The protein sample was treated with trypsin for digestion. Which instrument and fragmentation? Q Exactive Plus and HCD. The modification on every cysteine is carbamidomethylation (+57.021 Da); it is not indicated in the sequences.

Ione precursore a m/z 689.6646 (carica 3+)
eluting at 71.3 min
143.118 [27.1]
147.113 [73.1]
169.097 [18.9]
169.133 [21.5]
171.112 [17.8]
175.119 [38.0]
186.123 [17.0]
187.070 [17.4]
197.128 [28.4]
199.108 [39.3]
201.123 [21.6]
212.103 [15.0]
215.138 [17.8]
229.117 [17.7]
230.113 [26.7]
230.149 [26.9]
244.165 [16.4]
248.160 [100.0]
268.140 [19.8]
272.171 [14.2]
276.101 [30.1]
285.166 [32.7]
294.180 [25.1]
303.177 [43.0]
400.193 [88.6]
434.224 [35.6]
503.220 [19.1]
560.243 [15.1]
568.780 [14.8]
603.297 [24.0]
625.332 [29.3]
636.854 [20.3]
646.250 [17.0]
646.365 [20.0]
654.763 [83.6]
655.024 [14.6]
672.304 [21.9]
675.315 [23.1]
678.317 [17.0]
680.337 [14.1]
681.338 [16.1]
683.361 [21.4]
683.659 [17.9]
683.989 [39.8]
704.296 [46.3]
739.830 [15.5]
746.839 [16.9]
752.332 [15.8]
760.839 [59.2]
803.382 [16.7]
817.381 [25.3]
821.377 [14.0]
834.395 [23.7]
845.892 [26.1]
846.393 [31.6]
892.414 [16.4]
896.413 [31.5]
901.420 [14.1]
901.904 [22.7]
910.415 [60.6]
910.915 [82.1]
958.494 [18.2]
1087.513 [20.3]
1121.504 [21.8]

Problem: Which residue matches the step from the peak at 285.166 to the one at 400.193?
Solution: The interval measures 115.027 and matches asparagine (N) with deamidation, residue mass 115.027.

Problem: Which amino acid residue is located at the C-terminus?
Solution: Lysine, written K.

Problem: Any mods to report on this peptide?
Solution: Yes. Modification entry: deamidation on N3.

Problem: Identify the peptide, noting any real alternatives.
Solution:
  QRN[Deamidated]GCRPYCDVLIGETK: 95%

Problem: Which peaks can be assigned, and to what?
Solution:
mz,ion
248.16,y2
400.19,b3
654.76,b10²⁺
910.92,b15²⁺ iso1
147.11,y1
910.42,b15²⁺
760.84,b12²⁺
704.30,b11²⁺
683.99,precursor-NH3³⁺
434.22,y4
285.17,b2
846.39,b14²⁺ iso1
143.12,int IG-CO
230.15,y2-H2O
845.89,b14²⁺
817.38,b13²⁺
834.40,y14²⁺
901.90,b15-NH3²⁺
268.14,b2-NH3
683.66,precursor-H2O³⁺
171.11,int IG
187.07,int GE
646.25,b10-NH3²⁺
752.33,b12-NH3²⁺

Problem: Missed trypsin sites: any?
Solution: The number of missed sites is 1: after R2.

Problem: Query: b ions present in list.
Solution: b2, b3, b10, b11, b12, b13, b14 and b15.